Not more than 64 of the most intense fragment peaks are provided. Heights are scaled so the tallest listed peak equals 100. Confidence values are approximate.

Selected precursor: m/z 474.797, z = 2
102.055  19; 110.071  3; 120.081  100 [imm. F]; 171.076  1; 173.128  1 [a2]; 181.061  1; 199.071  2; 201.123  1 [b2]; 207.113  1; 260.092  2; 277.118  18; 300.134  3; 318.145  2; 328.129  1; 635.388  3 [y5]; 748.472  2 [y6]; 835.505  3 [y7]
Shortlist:
  ISISLLFR (90%)
Molecular formula: C45H77N11O11
Theoretical neutral mass: 947.5804 Da
Explained intensity: 67%
Bond coverage: 3 of 7
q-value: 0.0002
Protein match: Letm1 RBD domain-containing protein (A0A8R2AQE0)
Precursor neutral mass: 947.579 Da

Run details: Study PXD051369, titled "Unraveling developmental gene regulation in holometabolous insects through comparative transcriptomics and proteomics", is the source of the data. The sample was taken from Bombyx mori. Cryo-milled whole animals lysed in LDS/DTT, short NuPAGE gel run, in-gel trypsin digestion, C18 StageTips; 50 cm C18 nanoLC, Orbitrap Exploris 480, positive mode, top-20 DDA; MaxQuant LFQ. Recorded for this sample: material: whole animal; time: egg, freshly laid (white); stage: egg. The protease here was trypsin. Instrument and fragmentation method: Orbitrap Exploris 480, HCD.